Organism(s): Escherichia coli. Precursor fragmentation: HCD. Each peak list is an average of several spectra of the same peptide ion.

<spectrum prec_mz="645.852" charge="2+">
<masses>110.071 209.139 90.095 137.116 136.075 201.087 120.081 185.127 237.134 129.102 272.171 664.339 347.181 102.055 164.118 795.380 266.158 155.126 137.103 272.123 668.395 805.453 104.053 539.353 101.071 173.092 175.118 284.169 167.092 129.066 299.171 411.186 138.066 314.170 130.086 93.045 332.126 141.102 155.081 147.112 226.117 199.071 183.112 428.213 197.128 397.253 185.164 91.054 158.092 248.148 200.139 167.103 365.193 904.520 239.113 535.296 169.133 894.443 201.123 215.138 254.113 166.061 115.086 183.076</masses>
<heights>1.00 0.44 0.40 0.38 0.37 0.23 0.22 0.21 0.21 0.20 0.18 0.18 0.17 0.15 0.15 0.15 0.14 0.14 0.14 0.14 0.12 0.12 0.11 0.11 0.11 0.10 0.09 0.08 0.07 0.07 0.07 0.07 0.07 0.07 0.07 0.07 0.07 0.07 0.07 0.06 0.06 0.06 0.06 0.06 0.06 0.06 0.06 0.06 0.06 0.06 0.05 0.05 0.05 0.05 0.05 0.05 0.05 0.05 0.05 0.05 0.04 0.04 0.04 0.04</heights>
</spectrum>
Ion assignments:
155.126,y1 +K[+8.0142]
284.169,y2 +E
397.253,y3 +I
237.134,b2 +HV
365.193,b3 +Q
535.296,b5 +VA
664.339,b6 +E
795.380,b7 +M
894.443,b8 +V
137.116,y1-H2O
266.158,y2-H2O
347.181,b3-H2O
209.139,a2
299.171,internal QVA
332.126,internal AEM
428.213,internal QVAE
101.071,imm Q
102.055,imm E
104.053,imm M
110.071,imm H
Candidate sequences:
  HVQVAEMVIEK[+8.0142]	confident, 99%
Chemical formula: C50[13C]6H95N13[15N]2O17S | Monoisotopic mass: 1289.6893 Da | Intensity explained: 45% | Cleavages seen: 8 of 10 | Species: Escherichia coli | Stretches of unproven order: H1-V2, V4-A5